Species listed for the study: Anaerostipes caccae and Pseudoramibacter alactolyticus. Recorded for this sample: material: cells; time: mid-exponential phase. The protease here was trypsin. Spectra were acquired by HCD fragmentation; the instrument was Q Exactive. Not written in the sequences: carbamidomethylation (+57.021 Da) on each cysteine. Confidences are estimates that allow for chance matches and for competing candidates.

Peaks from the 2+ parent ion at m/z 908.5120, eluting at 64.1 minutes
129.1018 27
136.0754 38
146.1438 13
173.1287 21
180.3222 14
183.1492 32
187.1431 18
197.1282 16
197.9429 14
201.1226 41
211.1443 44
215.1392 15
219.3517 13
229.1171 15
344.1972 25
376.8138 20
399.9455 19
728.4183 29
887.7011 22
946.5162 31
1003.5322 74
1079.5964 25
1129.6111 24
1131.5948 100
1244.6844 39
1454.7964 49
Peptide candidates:
#1 LTFPLLQGGMGVGISLGR (90%)
Matched intensity: 65%; From protein: Probable nitronate monooxygenase (HMP0721_1893, E6MIQ8); Species: Pseudoramibacter alactolyticus; Residues whose order the peaks leave open: L1-T2, P4-L5, G9-R18
Peak assignments: 173.1287 (int. IS-CO), 183.1492 (int. PL-CO), 187.1431 (a2), 197.1282 (b2-H2O), 201.1226 (int. IS), 211.1443 (int. PL), 215.1392 (b2), 344.1972 (b3-H2O), 946.5162 (y10), 1003.5322 (y11), 1131.5948 (y12), 1244.6844 (y13), 1454.7964 (y15)